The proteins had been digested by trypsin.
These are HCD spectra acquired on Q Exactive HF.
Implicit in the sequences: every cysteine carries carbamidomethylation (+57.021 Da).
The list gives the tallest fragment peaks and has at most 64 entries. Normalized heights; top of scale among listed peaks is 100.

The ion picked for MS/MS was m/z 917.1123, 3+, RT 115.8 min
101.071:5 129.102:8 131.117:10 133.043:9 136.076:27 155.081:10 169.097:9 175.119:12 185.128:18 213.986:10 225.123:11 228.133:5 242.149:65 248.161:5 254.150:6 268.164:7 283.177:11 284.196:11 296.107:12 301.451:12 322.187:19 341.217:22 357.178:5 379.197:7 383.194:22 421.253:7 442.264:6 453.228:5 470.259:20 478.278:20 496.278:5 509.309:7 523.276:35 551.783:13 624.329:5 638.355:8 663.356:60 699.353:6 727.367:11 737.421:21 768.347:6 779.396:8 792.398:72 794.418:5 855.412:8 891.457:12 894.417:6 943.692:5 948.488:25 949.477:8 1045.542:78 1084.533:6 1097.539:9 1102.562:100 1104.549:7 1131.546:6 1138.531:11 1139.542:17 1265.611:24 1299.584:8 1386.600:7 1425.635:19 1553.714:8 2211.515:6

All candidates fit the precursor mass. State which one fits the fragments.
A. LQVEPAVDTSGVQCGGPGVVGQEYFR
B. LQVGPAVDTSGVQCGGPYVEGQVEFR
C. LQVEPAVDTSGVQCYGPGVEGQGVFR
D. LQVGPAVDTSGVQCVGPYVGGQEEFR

C fits best. Matching the b and y ions to the spectrum gives 12 for A, 4 for B, 22 for C and 4 for D.

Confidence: firm
Peak assignments: 101.07 [immonium Q], 133.04 [immonium C(cam)], 136.08 [immonium Y], 155.08 [int. GP], 169.10 [int. PA], 175.12 [y1], 225.12 [b2-NH3], 228.13 [int. QV], 242.15 [b2], 254.15 [int. PGV], 268.16 [int. PAV], 322.19 [y2], 341.22 [b3], 357.18 [int. QVE], 383.19 [int. PAVD], 421.25 [y3], 442.26 [a4], 453.23 [b4-NH3], 470.26 [b4], 478.28 [y4], 523.28 [y10(2+)], 551.78 [y11(2+)], 638.36 [b6], 663.36 [y6], 737.42 [b7], 768.35 [y14-H2O(2+)], 792.40 [y7], 855.41 [y16(2+)], 891.46 [y8], 948.49 [y9], 1045.54 [y10], 1084.53 [y11-H2O], 1097.54 [b11], 1102.56 [y11], 1131.55 [y22-H2O(2+)], 1265.61 [y12], 1425.64 [y13], 1553.71 [y14]